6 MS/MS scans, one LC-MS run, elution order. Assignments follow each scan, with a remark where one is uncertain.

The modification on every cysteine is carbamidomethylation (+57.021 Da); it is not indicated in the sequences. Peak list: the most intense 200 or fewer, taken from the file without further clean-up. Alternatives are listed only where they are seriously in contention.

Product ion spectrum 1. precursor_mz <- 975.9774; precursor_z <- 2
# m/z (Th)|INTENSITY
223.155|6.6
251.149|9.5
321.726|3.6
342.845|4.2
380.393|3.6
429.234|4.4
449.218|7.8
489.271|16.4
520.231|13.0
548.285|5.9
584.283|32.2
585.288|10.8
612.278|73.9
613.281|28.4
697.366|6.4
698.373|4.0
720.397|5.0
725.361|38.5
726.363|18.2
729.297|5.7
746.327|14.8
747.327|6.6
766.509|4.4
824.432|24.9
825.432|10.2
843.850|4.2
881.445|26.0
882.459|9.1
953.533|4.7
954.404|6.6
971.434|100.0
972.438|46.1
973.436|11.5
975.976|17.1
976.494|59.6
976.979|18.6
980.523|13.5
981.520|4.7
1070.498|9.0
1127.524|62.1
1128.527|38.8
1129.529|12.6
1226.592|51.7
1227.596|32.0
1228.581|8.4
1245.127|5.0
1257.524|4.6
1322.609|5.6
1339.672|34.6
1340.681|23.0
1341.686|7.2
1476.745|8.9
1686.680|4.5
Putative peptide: [-17.0265]-QSYLHLVGVPQPEGQCR (99%)
Assignments:
LH-CO internal: 223.155
LH internal: 251.149
y(4): 520.231
a(5): 584.283
a(5) M+1: 585.288
b(5): 612.278
b(5) M+1: 613.281
a(6): 697.366
a(6) M+1: 698.373
b(6): 725.361
b(6) M+1: 726.363
y(6)-NH3: 729.297
y(6): 746.327
y(6) M+1: 747.327
b(7): 824.432
b(7) M+1: 825.432
b(8): 881.445
y(8)-NH3: 954.404
y(8): 971.434
y(8) M+1: 972.438
y(8) M+2: 973.436
p 2+: 975.976
b(9): 980.523
b(9) M+1: 981.520
y(9): 1070.498
y(10): 1127.524
y(10) M+1: 1128.527
y(10) M+2: 1129.529
y(11): 1226.592
y(11) M+1: 1227.596
y(12): 1339.672
y(12) M+1: 1340.681
y(12) M+2: 1341.686
y(13): 1476.745

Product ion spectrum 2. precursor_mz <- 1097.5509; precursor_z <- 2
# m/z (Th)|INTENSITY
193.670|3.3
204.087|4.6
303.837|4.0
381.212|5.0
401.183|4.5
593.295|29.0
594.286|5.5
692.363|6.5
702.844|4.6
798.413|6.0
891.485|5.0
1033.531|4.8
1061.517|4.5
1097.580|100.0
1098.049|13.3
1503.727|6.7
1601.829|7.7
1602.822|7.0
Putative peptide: YLLHFSHYVNEVVPDSFK (60%)
Assignments:
y(3): 381.212
y(5): 593.295
y(6): 692.363
a(8): 1033.531
b(8): 1061.517
y(13)-NH3: 1503.727
b(13): 1601.829
b(13) M+1: 1602.822

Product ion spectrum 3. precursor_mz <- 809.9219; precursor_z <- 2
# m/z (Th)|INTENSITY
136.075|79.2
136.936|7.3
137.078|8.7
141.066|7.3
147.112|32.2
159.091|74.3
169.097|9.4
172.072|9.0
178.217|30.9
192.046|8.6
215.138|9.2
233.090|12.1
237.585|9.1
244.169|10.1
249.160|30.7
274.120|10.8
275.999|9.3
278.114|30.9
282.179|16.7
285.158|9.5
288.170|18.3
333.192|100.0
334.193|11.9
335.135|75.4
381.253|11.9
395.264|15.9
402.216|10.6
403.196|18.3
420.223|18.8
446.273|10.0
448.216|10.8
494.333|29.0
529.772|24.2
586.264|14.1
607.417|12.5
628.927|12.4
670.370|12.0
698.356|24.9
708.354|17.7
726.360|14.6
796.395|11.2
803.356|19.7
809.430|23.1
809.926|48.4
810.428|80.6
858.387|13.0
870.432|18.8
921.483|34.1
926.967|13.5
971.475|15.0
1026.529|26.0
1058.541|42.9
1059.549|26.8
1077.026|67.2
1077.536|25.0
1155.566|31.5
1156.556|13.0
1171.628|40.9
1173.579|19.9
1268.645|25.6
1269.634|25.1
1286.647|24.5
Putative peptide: YNGILHCLTTIWK (99%)
Assignments:
immonium Y: 136.075
immonium Y M+1: 137.078
y(1): 147.112
immonium W: 159.091
NG internal: 172.072
LT internal: 215.138
CL internal: 274.120
b(2): 278.114
y(2): 333.192
y(2) M+1: 334.193
b(3): 335.135
a(4): 420.223
y(3): 446.273
b(4): 448.216
y(8) 2+: 529.772
b(6): 698.356
p 2+: 809.926
p 2+ M+1: 810.428
b(7): 858.387
y(7): 921.483
b(8): 971.475
y(8): 1058.541
y(8) M+1: 1059.549
b(10)-H2O: 1155.566
y(9): 1171.628
b(10): 1173.579
b(11)-H2O: 1268.645
b(11): 1286.647

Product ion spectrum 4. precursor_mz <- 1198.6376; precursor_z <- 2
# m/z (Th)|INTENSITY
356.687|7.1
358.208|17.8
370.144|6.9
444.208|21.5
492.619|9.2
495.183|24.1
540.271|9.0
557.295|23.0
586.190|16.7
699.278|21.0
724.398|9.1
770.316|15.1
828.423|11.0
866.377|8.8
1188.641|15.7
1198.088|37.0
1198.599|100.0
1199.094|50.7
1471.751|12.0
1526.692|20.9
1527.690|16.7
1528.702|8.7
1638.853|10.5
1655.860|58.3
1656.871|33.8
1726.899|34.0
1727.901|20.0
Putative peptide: NTLDLIAPSPADAQHWVLGLHK (90%)
Assignments:
b(4): 444.208
b(5)-NH3: 540.271
b(5): 557.295
b(7)-NH3: 724.398
y(15) 2+: 828.423
y(10): 1188.641
y(13): 1471.751
y(15)-NH3: 1638.853
y(15): 1655.860
y(15) M+1: 1656.871
y(16): 1726.899
y(16) M+1: 1727.901

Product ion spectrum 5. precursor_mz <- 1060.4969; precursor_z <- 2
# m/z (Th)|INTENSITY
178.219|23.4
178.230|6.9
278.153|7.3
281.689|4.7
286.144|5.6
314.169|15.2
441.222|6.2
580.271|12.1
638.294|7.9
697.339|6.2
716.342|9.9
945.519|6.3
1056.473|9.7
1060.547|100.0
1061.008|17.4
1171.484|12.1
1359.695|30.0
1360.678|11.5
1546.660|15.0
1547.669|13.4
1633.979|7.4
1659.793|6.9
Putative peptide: LAEFIDFLDKNDEEYMK (90%)
Assignments:
y(2): 278.153
b(3): 314.169
y(3): 441.222
y(8): 1056.473
y(9): 1171.484
y(12): 1546.660
y(12) M+1: 1547.669

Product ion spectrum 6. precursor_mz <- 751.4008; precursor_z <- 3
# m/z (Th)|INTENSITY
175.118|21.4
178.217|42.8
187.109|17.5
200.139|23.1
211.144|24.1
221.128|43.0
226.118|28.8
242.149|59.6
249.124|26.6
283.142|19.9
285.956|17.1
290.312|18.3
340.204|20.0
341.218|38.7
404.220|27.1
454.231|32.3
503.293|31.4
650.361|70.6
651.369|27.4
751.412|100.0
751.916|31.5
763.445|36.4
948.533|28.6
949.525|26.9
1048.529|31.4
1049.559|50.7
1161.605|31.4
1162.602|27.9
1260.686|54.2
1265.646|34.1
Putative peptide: TFSTVLPQIDTTGQLFVQTR (90%)
Assignments:
y(1): 175.118
LP internal: 211.144
a(2): 221.128
PQ internal: 226.118
QI internal: 242.149
b(2): 249.124
y(3): 404.220
PQID internal: 454.231
y(4): 503.293
y(5): 650.361
y(5) M+1: 651.369
y(6): 763.445
y(8): 948.533
y(11): 1265.646

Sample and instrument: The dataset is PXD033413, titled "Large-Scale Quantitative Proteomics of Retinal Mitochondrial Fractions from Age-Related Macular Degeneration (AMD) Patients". In terms of species, the sample is from Homo sapiens. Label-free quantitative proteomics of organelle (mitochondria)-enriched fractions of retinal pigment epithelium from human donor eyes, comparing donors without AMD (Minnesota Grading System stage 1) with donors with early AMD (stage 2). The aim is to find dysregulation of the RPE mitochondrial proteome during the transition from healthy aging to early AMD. Sample details: material: retinal pigment epithelium, organelle-enriched fraction; clinical group: early AMD (Minnesota Grading System stage 2). Peptides were produced with trypsin as the protease. Instrument for these spectra: Orbitrap Fusion Lumos.